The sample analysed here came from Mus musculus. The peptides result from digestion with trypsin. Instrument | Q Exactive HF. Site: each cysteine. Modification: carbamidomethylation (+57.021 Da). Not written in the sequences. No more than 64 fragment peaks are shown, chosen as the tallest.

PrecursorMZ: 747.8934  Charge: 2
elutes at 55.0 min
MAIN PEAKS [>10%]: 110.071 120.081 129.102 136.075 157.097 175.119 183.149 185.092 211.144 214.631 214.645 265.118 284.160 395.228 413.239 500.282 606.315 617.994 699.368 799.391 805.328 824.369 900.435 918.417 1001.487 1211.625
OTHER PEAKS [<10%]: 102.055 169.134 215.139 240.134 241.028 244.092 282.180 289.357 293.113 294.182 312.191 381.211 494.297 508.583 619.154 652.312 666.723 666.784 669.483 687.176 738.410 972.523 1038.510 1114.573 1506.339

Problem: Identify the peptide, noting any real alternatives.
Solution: SPVPITTPSDPIDR - confident

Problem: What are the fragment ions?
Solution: 157.097 -> a2; 175.119 -> y1; 183.149 -> int PI-CO; 185.092 -> b2; 211.144 -> int PI; 215.139 -> int IT; 284.160 -> b3; 294.182 -> int PVP; 312.191 -> int PIT; 381.211 -> b4; 413.239 -> int PITT; 494.297 -> b5; 500.282 -> y4; 606.315 -> y11++; 799.391 -> y7; 900.435 -> y8; 1001.487 -> y9; 1114.573 -> y10; 1211.625 -> y11

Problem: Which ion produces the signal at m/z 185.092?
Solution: Identity of m/z 185.092: b2 - the first 2 residues (SP), charge 1+.